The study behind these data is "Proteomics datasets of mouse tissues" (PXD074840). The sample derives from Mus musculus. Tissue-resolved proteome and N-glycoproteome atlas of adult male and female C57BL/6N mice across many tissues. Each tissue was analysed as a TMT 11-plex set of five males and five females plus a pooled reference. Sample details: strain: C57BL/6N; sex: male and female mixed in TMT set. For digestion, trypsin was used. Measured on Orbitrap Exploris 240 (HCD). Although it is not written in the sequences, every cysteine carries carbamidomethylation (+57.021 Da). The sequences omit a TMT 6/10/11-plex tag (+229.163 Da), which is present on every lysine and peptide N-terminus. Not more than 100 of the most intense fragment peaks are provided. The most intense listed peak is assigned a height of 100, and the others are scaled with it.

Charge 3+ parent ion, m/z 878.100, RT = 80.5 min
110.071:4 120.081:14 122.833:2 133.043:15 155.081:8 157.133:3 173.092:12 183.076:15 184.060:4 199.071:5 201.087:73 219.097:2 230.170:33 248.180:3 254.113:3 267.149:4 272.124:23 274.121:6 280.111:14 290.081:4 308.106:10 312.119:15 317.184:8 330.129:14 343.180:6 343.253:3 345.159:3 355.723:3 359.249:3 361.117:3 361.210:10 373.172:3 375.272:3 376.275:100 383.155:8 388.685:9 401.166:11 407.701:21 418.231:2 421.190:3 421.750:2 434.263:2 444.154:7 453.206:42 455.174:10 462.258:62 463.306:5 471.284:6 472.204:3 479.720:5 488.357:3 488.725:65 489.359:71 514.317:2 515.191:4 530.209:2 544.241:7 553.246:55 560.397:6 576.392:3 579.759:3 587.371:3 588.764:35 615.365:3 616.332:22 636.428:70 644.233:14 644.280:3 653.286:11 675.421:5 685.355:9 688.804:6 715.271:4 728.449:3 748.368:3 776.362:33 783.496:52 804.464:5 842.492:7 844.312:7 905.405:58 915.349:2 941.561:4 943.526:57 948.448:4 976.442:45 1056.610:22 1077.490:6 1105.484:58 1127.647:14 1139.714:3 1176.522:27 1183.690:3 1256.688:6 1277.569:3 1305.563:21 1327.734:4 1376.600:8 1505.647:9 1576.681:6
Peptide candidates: {"MTPGCEAEAEAEALCFFIK": 0.99}
Modified residues: only the fixed ones
Formula: C110[13C]8H184N24[15N]2O35S3
Protein match: Fatty acid synthase (Fasn, P19096)
Organism: Mus musculus
Observed mass: 2631.278 Da
Fragment assignments:
immonium F	120.08
immonium C(cam)	133.04
int(PG)	155.08
int(EA-CO)	173.09
int(EA-H2O)	183.08
int(EA)	201.09
tag ion	230.17
int(AEA-H2O)	254.11
int(AEA)	272.12
int(LC)	274.12
int(CF-CO)	280.11
int(CE)	290.08
int(CF)	308.11
int(EAE-H2O)	312.12
int(EAE)	330.13
int(ALC)	345.16
y1-NH3	359.25
int(CEA)	361.12
b1	361.21
y1	376.28
int(EAEA)	401.17
int(LCF)	421.19
a2	434.26
int(PGCE)	444.15
int(CFF)	455.17
b2	462.26
y2	489.36
int(PGCEA)	515.19
b4	616.33
y3	636.43
int(PGCEAE)	644.23
a5	748.37
b5	776.36
y4	783.50
b6	905.41
y5	943.53
a7	948.45
b7	976.44
y6	1056.61
a8	1077.49
b8	1105.48
y7	1127.65
b9	1176.52
y8	1256.69
a10	1277.57
b10	1305.56
y9	1327.73
b11	1376.60
b12	1505.65
b13	1576.68